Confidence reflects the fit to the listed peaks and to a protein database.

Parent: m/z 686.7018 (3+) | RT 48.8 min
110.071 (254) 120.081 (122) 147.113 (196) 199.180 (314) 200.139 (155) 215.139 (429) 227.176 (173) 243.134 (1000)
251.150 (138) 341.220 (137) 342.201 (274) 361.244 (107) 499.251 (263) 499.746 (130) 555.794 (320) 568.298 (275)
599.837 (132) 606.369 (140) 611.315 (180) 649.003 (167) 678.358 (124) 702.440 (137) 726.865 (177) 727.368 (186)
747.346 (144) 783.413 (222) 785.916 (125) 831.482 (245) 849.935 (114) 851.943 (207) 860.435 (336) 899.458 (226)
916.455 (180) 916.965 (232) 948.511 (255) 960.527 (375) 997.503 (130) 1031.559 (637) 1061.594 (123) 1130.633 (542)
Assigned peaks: {"147.113": "y1", "747.346": "y6", "860.435": "y7", "997.503": "y8", "499.251": "y8^2+", "555.794": "y9^2+", "726.865": "y12^2+", "783.413": "y13^2+", "851.943": "y14^2+", "568.298": "y14^3+", "916.455": "y15^2+", "611.315": "y15^3+", "649.003": "y16^3+", "227.176": "b2", "606.369": "b5", "948.511": "b8", "1061.594": "b9", "599.837": "b10^2+", "199.180": "a2", "341.220": "internal-LLN", "110.071": "immonium H", "727.368": "y12^2+ M+1", "916.965": "y15^2+ M+1"}
Top hit: ILEHLLNDLHLEEVQDK
Chance of being right: 99%
Lower-ranked matches: none found
Chemical formula: C91H148N24O30
Calculated mass: 2057.0793 Da
Precursor error: +2.1 ppm
Share of listed intensity explained: 49%
Cleavages seen: 10 of 16
Neutral mass: 2057.084 Da
Order not fixed by the main ion series: L6-D8, E12-D16

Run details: Experimental condition: run type: standard. The fragments were produced by HCD. Source: synthetic peptides.